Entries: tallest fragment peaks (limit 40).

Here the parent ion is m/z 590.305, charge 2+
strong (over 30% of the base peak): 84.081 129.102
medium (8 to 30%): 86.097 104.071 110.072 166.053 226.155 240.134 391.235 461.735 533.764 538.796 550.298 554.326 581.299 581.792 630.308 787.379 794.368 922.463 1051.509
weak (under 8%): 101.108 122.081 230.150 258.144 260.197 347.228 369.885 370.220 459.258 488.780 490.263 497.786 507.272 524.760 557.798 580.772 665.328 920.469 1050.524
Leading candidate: KEKEDFRDL
How sure: confident, 99%
Mods: none
Molecular formula: C51H82N14O18
Calculated mass: 1178.5932 Da
Explained intensity: 47%
Bonds covered: 6 of 8
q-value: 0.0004
From protein: NEDD8-activating enzyme E1 regulatory subunit (NAE1, Q13564)
Location: 238-246
Residues whose order the peaks leave open: F6-D8
Matched peaks:
550.298	y4
665.328	y5
794.368	y6
922.463	y7
461.735	y7++
1051.509	y8
258.144	b2
630.308	b5
524.760	b8++
240.134	b2-H2O
101.108	a1
230.150	a2
581.299	prec-H2O++
581.792	prec-NH3++
84.081	imm K-NH3
86.097	imm L/I

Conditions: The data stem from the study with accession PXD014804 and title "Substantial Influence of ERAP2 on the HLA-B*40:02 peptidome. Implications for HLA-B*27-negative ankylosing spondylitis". In terms of species, the sample is from Homo sapiens. Enzyme: none (no digestion step). For these measurements the instrument was Q Exactive and fragmentation was done by HCD.